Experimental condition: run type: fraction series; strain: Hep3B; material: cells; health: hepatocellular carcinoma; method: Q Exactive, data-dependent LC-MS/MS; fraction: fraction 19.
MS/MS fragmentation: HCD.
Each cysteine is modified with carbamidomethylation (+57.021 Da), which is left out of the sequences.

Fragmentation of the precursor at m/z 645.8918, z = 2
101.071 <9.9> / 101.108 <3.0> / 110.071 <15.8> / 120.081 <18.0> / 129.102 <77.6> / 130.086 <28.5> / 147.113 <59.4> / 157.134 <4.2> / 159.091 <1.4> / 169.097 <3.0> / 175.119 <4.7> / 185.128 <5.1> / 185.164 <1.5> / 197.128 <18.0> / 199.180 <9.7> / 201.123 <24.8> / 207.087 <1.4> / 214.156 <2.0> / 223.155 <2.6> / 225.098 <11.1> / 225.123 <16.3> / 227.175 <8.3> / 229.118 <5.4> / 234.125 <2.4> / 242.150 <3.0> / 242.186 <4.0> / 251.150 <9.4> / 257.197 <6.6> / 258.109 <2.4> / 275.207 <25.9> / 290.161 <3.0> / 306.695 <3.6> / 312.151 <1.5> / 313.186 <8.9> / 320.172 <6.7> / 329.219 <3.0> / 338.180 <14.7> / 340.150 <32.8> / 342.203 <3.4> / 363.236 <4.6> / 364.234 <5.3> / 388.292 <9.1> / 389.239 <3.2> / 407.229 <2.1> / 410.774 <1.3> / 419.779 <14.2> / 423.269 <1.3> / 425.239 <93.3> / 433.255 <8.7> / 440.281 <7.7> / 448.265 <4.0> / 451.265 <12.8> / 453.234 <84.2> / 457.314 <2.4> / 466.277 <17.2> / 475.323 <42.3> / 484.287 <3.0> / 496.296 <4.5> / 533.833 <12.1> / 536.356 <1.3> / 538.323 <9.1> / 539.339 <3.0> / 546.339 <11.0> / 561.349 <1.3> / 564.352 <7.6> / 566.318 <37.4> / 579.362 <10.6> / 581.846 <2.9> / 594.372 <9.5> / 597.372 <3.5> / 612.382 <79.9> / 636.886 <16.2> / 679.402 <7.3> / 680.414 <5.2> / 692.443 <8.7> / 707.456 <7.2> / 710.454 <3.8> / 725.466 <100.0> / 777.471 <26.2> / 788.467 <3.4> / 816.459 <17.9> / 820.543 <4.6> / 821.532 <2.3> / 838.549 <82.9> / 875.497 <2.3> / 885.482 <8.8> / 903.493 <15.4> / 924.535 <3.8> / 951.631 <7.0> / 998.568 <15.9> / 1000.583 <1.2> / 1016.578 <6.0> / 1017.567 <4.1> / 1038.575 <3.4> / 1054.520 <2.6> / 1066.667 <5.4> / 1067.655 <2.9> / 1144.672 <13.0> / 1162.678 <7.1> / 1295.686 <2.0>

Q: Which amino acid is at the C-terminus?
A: Lysine (K).

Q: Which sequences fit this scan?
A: (pyro)-QLDIIIHSLKK 0.99

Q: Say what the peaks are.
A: 147.113: y1, 275.207: y2, 388.292: y3, 475.323: y4, 612.382: y5, 306.695: y5++, 725.466: y6, 363.236: y6++, 838.549: y7, 419.779: y7++, 951.631: y8, 1066.667: y9, 533.833: y9++, 225.123: b2, 340.150: b3, 453.234: b4, 566.318: b5, 679.402: b6, 816.459: b7, 903.493: b8, 1016.578: b9, 1144.672: b10, 129.102: y1-H2O, 130.086: y1-NH3, 257.197: y2-H2O, 457.314: y4-H2O, 594.372: y5-H2O, 707.456: y6-H2O, 820.543: y7-H2O, 410.774: y7-H2O++, 885.482: b8-H2O, 998.568: b9-H2O, 197.128: a2, 312.151: a3, 425.239: a4, 538.323: a5, 788.467: a7, 875.497: a8, 636.886: prec-H2O++, 199.180: int II-CO, 201.123: int SL, 207.087: int HS-H2O, 223.155: int IH-CO, 225.098: int HS, 227.175: int II, 229.118: int LD, 242.186: int LK, 251.150: int IH, 320.172: int IHS-H2O, 329.219: int SLK, 338.180: int IHS, 342.203: int LDI, 364.234: int IIH, 451.265: int IIHS, 466.277: int HSLK, 101.071: immonium Q, 101.108: immonium K, 110.071: immonium H

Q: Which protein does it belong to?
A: X-ray repair cross-complementing protein 5 (XRCC5, P13010), residues 146 to 156.

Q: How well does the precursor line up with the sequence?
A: theoretical_mz=645.8926; error=-1.3 ppm.

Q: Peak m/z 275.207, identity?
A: The peak at m/z 275.207 comes from y2, that is, the last 2 residues (KK), charge 1+.

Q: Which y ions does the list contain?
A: y1, y2, y3, y4, y5, y6, y7, y8 and y9.